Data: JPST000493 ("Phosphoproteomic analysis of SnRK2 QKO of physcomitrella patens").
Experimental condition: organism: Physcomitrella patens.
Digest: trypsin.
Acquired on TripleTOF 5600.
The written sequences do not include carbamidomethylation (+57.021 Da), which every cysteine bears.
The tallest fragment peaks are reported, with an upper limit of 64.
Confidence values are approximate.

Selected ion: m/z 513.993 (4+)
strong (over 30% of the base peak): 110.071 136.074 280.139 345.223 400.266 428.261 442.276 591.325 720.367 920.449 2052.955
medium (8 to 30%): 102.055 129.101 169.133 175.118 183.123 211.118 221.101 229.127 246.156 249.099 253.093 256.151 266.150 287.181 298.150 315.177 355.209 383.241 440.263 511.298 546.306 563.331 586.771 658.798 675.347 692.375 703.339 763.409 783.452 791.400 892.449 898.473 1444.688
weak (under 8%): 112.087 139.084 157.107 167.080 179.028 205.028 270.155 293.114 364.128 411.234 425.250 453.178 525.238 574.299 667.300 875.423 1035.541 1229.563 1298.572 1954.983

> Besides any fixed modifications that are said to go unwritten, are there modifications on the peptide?
Yes, it carries phosphorylation on S14.

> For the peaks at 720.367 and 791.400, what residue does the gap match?
Here the gap is 71.033, a match for alanine (A) with its residue mass of 71.037.

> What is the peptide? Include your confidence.
RASLYEAEHDGSKS[+79.9663]PVAR
Probability: 0.99

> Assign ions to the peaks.
imm E: 102.055
imm H: 110.071
imm R-NH3: 112.087
imm Y: 136.074
y1-H2O: 157.107
y1: 175.118
b2-NH3: 211.118
y2-NH3: 229.127
y2: 246.156
int HD: 253.093
y5-H3PO4²⁺: 256.151
a3: 287.181
int YE: 293.114
b3-NH3: 298.150
b3: 315.177
y3: 345.223
int S[+79.9663]PV: 364.128
a4: 400.266
b4-NH3: 411.234
y4-NH3: 425.250
b4: 428.261
y4: 442.276
y5-H3PO4: 511.298
a5: 563.331
b5-NH3: 574.299
b10²⁺: 586.771
b5: 591.325
b12²⁺: 658.798
y12²⁺: 667.300
a6: 692.375
b6-NH3: 703.339
b6: 720.367
a7: 763.409
y8-H3PO4: 783.452
b7: 791.400
a8: 892.449
y9-H3PO4: 898.473
b8: 920.449
y10-H3PO4: 1035.541
b11: 1229.563
b12-H2O: 1298.572
b13: 1444.688
parent: 2052.955

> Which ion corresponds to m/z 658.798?
The annotation at m/z 658.798 is b12²⁺, which stands for the first 12 residues (RASLYEAEHDGS), charge 2+.

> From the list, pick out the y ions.
y1, y2, y3, y4 and y12.